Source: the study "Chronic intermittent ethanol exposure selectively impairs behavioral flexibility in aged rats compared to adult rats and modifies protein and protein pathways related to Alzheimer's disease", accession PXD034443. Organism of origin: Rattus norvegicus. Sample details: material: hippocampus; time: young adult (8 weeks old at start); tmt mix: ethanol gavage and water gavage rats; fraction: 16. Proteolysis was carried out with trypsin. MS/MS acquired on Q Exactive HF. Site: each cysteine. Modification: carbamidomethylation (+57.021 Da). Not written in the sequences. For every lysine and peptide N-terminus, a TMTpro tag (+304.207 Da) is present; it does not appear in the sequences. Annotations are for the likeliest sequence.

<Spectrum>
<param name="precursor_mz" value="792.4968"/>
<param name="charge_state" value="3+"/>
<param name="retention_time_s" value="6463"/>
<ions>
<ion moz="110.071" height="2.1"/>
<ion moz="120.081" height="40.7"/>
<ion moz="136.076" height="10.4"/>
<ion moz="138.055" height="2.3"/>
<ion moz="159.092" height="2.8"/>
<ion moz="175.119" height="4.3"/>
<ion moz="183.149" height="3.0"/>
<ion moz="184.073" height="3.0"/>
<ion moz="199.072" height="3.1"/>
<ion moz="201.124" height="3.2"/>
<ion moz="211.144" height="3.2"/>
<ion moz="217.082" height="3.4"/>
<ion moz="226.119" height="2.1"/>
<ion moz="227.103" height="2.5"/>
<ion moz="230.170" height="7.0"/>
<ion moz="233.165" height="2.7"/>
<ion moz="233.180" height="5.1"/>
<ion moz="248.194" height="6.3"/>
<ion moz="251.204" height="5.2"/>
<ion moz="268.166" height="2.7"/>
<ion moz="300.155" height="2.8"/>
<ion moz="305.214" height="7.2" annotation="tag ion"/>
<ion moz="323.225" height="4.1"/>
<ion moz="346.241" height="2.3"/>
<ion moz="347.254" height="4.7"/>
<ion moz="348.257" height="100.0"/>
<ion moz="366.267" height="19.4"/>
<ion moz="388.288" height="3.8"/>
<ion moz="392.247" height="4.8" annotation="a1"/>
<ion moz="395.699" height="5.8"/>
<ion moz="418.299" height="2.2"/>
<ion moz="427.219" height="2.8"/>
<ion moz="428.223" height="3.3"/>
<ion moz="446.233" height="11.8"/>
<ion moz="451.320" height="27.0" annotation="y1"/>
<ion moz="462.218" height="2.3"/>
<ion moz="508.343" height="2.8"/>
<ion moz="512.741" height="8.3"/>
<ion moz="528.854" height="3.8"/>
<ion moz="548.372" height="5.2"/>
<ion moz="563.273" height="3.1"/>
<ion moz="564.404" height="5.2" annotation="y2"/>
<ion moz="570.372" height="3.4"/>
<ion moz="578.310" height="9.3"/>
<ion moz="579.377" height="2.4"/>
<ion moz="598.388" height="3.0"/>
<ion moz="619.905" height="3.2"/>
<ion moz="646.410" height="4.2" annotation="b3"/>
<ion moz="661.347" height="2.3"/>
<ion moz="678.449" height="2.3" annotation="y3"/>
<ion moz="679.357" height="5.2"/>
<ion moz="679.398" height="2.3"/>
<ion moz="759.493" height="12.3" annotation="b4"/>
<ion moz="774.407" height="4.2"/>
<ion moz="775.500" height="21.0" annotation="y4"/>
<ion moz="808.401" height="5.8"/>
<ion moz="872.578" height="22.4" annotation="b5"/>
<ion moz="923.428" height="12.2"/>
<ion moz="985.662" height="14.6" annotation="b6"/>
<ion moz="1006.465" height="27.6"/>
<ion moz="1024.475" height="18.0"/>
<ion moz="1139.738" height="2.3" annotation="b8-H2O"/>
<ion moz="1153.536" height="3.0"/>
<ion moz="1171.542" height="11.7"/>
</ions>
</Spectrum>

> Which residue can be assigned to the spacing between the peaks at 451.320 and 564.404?
Observed difference: 113.084. Matching residue: leucine or isoleucine (L/I). Residue mass: 113.084.

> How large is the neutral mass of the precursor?
By the relation M = (m/z − 1.00728) × 3, M is 2374.469 Da.

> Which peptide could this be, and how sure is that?
DLILLLATVASSVPNLK
Confidence: very high

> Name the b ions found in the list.
b3, b4, b5 and b6.

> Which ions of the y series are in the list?
y1, y2, y3 and y4.

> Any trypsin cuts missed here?
No site was missed.